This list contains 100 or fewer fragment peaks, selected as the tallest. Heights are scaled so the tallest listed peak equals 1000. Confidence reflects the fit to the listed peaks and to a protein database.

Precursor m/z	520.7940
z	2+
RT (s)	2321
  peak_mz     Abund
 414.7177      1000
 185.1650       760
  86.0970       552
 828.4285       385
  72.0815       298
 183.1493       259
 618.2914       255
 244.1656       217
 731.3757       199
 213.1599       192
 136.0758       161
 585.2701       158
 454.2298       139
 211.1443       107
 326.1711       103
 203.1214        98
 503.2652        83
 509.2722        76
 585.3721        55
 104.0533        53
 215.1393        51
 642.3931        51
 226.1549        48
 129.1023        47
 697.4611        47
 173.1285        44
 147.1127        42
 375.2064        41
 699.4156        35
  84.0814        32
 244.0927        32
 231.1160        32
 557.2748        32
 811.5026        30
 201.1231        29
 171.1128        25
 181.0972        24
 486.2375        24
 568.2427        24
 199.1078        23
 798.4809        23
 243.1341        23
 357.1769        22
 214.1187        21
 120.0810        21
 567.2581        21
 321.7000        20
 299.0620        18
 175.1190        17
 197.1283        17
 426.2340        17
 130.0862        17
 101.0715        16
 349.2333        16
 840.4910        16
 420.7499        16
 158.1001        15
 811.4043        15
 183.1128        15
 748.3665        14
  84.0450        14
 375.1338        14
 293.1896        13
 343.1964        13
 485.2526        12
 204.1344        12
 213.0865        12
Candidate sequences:
- VIPLDQMPK (0.99)
Molecular formula: C47H81N11O13S
Calculated mass: 1039.5736 Da
Error: -0.1 ppm
Share of listed intensity explained: 81%
Bond coverage: 7 of 8
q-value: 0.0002
Protein match: Aconitate hydratase B (acnB, P74582)
Precursor neutral mass: 1039.573 Da
Order not shown by the fragments: V1-I2
Ions assigned: imm(V) at 72.0815 | imm(Q-17) at 84.0450 | imm(K-17) at 84.0814 | imm(L/I) at 86.0970 | imm(Q) at 101.0715 | imm(M) at 104.0533 | y1-18 at 129.1023 | y1-17 at 130.0862 | y1 at 147.1127 | int. IP-28 at 183.1493 | a2 at 185.1650 | int. IP at 211.1443 | b2 at 213.1599 | y2-18 at 226.1549 | int. DQ at 244.0927 | y2 at 244.1656 | int. PLD at 326.1711 | int. LDQ at 357.1769 | int. DQM at 375.1338 | y3 at 375.2064 | y7^2 at 414.7177 | int. PLDQ at 454.2298 | y4-18 at 485.2526 | y4-17 at 486.2375 | y4 at 503.2652 | int. PLDQM at 585.2701 | y5 at 618.2914 | y6 at 731.3757 | y7-17 at 811.4043 | y7 at 828.4285

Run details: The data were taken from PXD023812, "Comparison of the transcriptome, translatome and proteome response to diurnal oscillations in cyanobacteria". Origin (species): Synechocystis sp. PCC 6803 substr. GT-I. The sample: strain: PCC 6803 substrain GT-I; material: cells; medium: BG-11; setting: turbidostat photobioreactor, artificial day-night light regime, 7% CO2. For digestion, trypsin was used. Mass spectrometer Q Exactive HF, fragmentation HCD.